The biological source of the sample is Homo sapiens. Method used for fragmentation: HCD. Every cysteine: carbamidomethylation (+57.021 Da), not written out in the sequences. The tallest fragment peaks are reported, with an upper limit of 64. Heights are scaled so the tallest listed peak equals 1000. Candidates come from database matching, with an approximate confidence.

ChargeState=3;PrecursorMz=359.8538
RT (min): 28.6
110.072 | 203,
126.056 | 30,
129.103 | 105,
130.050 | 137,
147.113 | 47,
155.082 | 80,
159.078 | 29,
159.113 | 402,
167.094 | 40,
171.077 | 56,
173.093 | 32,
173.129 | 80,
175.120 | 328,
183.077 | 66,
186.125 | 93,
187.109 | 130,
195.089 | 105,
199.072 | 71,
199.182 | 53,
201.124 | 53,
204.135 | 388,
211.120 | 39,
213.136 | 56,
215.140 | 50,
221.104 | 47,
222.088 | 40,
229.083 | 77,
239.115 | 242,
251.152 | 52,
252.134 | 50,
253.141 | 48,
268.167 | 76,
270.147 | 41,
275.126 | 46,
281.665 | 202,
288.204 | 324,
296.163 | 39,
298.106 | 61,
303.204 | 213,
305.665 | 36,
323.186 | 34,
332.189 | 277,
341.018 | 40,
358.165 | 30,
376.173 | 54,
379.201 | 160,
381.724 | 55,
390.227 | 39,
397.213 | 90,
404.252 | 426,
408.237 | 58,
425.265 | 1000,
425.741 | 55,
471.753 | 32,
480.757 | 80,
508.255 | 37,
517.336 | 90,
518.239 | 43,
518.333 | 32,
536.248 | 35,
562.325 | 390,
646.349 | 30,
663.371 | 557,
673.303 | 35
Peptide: (ac)-GESVTHHIR
Probability correct: 0.99
Mods: acetylation on the N-terminus
Molecular formula: C45H72N16O15
Intensity explained: 62%
Bonds covered: 7 of 8
Protein: Guanine nucleotide-binding protein-like 1 (GNL1, P36915)
Organism: Homo sapiens
Precursor neutral mass: 1076.540 Da
Residues the ladder does not order: G1-E2
Ions assigned:
110.07 immonium H
159.11 int(SV-28)
173.13 int(VT-28)
175.12 y1
187.11 int(SV)
201.12 int(VT)
211.12 int(TH-28)
213.14 y3^2+
221.10 int(TH-18)
229.08 b2
239.12 int(TH)
251.15 int(HI)
275.13 int(HH)
281.67 y4^2+
288.20 y2
298.11 b3-18
323.19 y5-18^2+
332.19 y5^2+
358.17 int(THH-18)
376.17 int(THH)
381.72 y6^2+
408.24 y3-17
425.27 y3
480.76 y8-18^2+
562.33 y4
646.35 y5-17
663.37 y5